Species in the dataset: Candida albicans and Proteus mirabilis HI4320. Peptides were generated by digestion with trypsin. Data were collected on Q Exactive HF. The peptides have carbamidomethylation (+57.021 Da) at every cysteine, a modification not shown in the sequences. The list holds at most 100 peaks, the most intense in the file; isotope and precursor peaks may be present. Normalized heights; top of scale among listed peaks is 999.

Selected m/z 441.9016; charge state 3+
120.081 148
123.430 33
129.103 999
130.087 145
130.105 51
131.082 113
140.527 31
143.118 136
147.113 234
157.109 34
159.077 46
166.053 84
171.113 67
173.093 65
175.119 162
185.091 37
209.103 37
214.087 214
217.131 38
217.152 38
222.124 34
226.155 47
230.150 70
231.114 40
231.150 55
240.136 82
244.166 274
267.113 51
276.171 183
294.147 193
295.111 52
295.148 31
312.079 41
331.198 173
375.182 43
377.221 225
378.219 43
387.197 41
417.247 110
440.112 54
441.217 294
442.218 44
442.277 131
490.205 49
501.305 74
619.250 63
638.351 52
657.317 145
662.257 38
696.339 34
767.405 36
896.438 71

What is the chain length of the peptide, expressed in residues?
12 amino acid residues.

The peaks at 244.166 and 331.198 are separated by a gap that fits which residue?
The distance between the peaks is 87.032, which fits the residue mass of serine (S), 87.032.

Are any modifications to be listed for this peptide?
No, none.

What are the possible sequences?
VAEKEEHAVSPK
P(correct): 99%

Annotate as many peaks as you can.
mz,ion
129.10,y1-H2O
130.09,y1-NH3
130.11,y1-H2O iso1
143.12,a2
147.11,y1
171.11,b2
226.16,y2-H2O
244.17,y2
331.20,y3
501.31,y5
767.41,y7